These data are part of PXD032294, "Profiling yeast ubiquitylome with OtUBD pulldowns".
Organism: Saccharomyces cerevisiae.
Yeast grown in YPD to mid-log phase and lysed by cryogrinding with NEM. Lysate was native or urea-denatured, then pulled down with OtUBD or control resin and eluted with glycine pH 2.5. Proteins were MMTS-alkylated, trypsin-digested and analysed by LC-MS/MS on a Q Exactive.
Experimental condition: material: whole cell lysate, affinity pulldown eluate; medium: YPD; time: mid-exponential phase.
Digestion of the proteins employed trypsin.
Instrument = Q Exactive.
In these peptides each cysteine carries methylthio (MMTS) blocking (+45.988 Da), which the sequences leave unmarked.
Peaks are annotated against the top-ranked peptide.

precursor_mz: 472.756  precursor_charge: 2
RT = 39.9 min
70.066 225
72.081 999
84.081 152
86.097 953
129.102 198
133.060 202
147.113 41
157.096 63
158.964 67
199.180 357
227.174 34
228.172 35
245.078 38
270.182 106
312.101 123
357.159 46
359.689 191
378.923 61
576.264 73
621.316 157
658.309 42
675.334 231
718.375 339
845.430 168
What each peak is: imm V = 72.081; imm K-NH3 = 84.081; imm L/I = 86.097; a(2) = 129.102; y(1) = 133.060; b(2) = 157.096; internal VK = 228.172; y(2)-NH3 = 245.078; b(3) = 270.182; y(5) = 576.264; y(6)-NH3 = 658.309; y(6) = 675.334; y(8) = 845.430
Interpretation: VGIVKGEEN (prob. 0.99)
Calculated mass: 943.4975 Da | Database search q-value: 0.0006 | Observed mass: 943.497 Da